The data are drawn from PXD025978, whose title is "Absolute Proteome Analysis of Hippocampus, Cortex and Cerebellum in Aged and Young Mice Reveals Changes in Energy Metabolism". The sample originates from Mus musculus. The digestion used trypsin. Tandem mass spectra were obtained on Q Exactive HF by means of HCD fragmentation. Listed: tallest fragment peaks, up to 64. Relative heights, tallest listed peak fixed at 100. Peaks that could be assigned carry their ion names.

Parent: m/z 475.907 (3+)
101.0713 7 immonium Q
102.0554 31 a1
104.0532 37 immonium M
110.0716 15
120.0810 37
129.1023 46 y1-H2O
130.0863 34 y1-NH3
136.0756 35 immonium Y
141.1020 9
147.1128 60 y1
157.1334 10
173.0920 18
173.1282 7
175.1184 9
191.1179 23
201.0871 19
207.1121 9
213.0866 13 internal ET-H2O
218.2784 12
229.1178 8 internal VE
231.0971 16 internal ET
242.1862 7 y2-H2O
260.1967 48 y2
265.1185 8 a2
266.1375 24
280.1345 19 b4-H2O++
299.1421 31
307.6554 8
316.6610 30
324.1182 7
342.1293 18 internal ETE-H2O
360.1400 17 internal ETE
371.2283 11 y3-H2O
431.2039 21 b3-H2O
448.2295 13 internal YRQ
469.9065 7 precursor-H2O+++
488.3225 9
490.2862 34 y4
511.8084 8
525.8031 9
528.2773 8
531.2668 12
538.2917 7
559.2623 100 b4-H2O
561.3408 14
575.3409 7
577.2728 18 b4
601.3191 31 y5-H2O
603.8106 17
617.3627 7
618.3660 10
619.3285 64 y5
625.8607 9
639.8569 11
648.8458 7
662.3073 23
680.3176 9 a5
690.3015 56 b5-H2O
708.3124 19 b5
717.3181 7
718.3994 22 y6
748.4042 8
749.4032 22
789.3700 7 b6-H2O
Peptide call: EYRQMVETELK (near certain)
Modified residues: none; Elemental formula: C61H100N16O21S; Calculated monoisotopic mass: 1424.6970 Da; Share of listed intensity explained: 64%; Bond coverage: 6 of 10; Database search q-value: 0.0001; Protein match: 14-3-3 protein epsilon (Ywhae, P62259); Location: 84-94; Organism: Mus musculus; Stretches of unproven order: E1-Q4, T8-E9